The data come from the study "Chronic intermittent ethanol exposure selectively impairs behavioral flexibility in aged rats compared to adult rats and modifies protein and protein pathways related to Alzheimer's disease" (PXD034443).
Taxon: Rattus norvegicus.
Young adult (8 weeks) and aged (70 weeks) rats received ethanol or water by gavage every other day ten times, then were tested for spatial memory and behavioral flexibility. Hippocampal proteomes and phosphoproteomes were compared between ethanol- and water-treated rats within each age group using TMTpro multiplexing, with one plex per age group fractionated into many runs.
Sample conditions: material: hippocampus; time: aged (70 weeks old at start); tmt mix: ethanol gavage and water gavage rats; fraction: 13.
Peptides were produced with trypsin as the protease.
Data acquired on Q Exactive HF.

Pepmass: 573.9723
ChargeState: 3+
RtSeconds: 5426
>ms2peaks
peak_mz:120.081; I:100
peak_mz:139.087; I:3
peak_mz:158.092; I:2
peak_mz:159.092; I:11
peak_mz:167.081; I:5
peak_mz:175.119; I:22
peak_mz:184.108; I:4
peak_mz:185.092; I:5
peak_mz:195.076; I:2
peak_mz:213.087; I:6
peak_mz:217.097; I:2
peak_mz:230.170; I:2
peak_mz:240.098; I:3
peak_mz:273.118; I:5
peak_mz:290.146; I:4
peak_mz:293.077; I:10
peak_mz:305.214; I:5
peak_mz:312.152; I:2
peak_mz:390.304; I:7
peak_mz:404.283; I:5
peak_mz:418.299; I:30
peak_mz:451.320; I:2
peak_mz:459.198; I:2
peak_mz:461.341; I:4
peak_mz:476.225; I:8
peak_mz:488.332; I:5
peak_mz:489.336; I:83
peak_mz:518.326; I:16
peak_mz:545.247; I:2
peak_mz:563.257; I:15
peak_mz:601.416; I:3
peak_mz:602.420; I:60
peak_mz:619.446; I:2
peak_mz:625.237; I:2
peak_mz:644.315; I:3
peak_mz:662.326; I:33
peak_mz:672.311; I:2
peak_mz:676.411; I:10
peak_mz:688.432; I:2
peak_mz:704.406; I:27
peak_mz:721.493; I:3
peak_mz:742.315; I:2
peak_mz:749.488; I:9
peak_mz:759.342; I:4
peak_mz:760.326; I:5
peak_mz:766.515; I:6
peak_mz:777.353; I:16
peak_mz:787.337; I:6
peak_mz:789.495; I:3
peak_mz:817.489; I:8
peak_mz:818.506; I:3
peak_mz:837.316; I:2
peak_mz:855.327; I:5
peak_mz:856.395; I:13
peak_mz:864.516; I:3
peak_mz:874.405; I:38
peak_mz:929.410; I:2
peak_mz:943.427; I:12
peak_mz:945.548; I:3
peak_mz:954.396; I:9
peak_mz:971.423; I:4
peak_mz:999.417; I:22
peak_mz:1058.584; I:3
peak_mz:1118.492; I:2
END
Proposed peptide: (+304.21)-LALFN(-17.03)PDVSWDR
Chance of being right: 90%
Molecular formula: C74[13C]7H119N17[15N]2O22; Monoisotopic mass: 1718.8953 Da; Mass error: -0.1 ppm; Intensity explained: 74%
Ions assigned: {"y1+ +R": 175.119, "y2+ +D": 290.146, "y3+ +W": 476.225, "y4+ +S": 563.257, "y5+ +V": 662.326, "y6+ +D": 777.353, "y7+ +P": 874.405, "y8+ +N(-17.03)": 971.423, "y9+ +F": 1118.492, "b1+ +(+304.21)-L": 418.299, "b2+ +A": 489.336, "b3+ +L": 602.420, "b4+ +F": 749.488, "b7+ +N(-17.03)PD": 1058.584, "y1-NH3+": 158.092, "y2-NH3+": 273.118, "y3-NH3+": 459.198, "y4-H2O+": 545.247, "y5-H2O+": 644.315, "y6-H2O+": 759.342, "y6-NH3+": 760.326, "y7-H2O+": 856.395, "y8-NH3+": 954.396, "a1+": 390.304, "a2+": 461.341, "a4+": 721.493, "N(-17.03)P-CO internal": 167.081, "PD-CO internal": 185.092, "N(-17.03)P internal": 195.076, "PD internal": 213.087, "imm(F)": 120.081, "imm(W)": 159.092, "whole tag": 305.214}